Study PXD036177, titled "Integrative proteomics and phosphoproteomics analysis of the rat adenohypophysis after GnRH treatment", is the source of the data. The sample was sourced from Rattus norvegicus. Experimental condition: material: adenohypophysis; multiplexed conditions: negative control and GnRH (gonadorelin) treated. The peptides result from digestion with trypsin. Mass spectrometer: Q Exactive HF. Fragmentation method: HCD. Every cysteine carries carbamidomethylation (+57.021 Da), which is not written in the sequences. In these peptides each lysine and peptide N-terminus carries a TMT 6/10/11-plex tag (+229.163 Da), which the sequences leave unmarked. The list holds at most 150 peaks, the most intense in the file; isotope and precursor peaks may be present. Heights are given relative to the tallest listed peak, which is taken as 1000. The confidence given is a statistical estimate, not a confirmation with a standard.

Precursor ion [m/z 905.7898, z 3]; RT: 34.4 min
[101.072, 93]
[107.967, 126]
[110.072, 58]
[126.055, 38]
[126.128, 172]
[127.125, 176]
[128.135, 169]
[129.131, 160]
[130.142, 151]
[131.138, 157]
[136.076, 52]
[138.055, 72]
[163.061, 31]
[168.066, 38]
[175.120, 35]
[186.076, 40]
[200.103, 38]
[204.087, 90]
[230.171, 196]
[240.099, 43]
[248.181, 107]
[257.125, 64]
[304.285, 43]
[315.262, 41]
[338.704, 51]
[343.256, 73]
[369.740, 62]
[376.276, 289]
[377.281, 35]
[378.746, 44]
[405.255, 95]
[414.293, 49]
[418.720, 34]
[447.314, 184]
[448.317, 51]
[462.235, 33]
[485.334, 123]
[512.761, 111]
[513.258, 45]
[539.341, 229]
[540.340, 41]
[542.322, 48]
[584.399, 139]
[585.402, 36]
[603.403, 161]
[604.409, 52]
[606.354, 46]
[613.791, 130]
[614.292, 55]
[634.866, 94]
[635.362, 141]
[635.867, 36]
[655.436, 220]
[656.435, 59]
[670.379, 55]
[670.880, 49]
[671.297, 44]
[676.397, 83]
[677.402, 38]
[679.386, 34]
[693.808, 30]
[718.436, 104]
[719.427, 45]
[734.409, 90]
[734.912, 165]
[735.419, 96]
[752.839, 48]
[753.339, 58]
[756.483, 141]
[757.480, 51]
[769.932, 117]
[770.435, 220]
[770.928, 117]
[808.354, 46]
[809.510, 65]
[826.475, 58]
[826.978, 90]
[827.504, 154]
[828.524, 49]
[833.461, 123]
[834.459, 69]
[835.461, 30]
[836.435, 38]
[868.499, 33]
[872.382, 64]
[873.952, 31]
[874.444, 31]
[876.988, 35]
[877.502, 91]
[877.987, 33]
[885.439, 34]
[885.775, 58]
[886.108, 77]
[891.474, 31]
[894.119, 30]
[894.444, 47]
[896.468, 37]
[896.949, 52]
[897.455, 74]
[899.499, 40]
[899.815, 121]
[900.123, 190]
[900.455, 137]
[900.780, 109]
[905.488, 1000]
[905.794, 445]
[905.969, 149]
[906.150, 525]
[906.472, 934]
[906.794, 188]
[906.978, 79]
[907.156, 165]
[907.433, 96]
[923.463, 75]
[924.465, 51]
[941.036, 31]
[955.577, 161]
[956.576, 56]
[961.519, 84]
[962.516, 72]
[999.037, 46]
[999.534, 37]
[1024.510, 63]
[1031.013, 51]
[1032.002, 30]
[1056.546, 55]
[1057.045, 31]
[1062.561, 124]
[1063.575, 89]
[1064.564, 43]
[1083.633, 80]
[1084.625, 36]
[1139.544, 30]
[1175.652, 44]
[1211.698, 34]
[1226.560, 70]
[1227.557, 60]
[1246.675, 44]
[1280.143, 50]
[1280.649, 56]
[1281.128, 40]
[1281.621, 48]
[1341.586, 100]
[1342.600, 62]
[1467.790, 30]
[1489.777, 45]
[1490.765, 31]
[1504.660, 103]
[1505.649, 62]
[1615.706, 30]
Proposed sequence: IAAVATAQQQYDSDTSCHYK
Assignment confidence: 99%
Modified residues: only the fixed ones | Formula: C111[13C]8H185N29[15N]2O39S | Calculated monoisotopic mass: 2714.3376 Da | Error: +3.7 ppm | Matched intensity: 41% | Backbone bonds with an ion: 19 of 19 | Order not fixed by the main ion series: none
What each peak is: 101.072 (immonium Q) | 110.072 (immonium H) | 126.128 (reporter ion) | 127.125 (reporter ion) | 128.135 (reporter ion) | 129.131 (reporter ion) | 130.142 (reporter ion) | 131.138 (reporter ion) | 136.076 (immonium Y) | 200.103 (int. AQ) | 230.171 (cleaved tag) | 257.125 (int. QQ) | 315.262 (a1) | 338.704 (y3(2+)) | 343.256 (b1) | 376.276 (y1) | 377.281 (y1 13C) | 414.293 (b2) | 418.720 (y4(2+)) | 462.235 (y5(2+)) | 485.334 (b3) | 512.761 (y6(2+)) | 513.258 (y6(2+) 13C) | 539.341 (y2) | 540.340 (y2 13C) | 584.399 (b4) | 585.402 (b4 13C) | 613.791 (y8(2+)) | 614.292 (y8(2+) 13C) | 655.436 (b5) | 656.435 (b5 13C) | 671.297 (y9(2+)) | 676.397 (y3) | 677.402 (y3 13C) | 752.839 (y10(2+)) | 753.339 (y10(2+) 13C) | 756.483 (b6) | 757.480 (b6 13C) | 808.354 (y11-NH3(2+)) | 809.510 (b7-H2O) | 827.504 (b7) | 836.435 (y4) | 872.382 (y12-NH3(2+)) | 900.123 (precursor-NH3(3+)) | 900.455 (precursor-NH3(3+) 13C) | 905.794 (precursor(3+)) | 923.463 (y5) | 924.465 (y5 13C) | 955.577 (b8) | 956.576 (b8 13C) | 1024.510 (y6) | 1083.633 (b9) | 1139.544 (y7) | 1211.698 (b10) | 1226.560 (y8) | 1227.557 (y8 13C) | 1341.586 (y9) | 1342.600 (y9 13C) | 1489.777 (b12) | 1504.660 (y10) | 1615.706 (y11-NH3)